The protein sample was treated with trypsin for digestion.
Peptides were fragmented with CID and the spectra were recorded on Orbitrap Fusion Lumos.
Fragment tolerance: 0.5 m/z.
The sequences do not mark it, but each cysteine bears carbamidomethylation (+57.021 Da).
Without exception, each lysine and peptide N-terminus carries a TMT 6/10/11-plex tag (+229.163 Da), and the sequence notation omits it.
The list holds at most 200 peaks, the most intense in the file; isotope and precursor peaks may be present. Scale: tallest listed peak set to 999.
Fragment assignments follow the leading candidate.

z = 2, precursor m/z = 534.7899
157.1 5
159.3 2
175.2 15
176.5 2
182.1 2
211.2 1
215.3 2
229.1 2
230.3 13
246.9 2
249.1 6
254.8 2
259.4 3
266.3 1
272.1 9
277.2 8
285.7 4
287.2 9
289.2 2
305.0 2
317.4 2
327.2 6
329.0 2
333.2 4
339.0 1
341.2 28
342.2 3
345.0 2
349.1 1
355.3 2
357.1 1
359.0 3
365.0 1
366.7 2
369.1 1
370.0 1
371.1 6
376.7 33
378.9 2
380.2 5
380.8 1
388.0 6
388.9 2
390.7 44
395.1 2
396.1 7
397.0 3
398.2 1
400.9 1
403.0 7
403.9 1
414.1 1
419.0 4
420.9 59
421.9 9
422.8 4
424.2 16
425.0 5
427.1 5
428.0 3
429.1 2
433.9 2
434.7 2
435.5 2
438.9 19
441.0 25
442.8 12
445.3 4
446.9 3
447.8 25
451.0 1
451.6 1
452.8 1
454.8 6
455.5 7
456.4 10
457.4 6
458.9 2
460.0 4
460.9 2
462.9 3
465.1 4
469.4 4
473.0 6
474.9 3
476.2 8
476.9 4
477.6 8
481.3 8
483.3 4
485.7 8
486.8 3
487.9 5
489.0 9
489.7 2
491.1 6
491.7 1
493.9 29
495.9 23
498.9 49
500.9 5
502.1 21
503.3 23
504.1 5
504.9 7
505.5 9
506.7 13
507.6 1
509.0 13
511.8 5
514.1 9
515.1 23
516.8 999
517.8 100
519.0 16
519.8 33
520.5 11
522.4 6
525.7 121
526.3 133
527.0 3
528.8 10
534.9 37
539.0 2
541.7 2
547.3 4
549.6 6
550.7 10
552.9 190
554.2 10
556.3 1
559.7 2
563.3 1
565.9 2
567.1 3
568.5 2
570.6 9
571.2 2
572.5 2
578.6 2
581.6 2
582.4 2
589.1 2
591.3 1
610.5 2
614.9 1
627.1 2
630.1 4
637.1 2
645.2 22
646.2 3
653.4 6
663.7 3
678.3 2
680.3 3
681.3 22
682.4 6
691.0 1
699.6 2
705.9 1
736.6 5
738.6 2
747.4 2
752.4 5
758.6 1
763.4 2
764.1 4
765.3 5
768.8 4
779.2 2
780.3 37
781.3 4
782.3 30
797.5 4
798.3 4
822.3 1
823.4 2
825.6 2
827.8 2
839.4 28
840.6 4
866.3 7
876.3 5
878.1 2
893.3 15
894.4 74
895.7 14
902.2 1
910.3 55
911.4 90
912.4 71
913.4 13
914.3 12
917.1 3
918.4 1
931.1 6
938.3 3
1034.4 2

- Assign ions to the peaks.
  645.2 -> y5, 782.3 -> y6 +H, 681.3 -> b4, 341.2 -> b4 2+, 780.3 -> b5 +V, 390.7 -> b5 2+, 894.4 -> b6 +N, 447.8 -> b6 2+, 525.7 -> parent-H2O 2+, 646.2 -> y5 isotope, 682.4 -> b4 isotope, 781.3 -> b5 isotope

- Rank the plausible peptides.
  1. GHEQVNR (99%)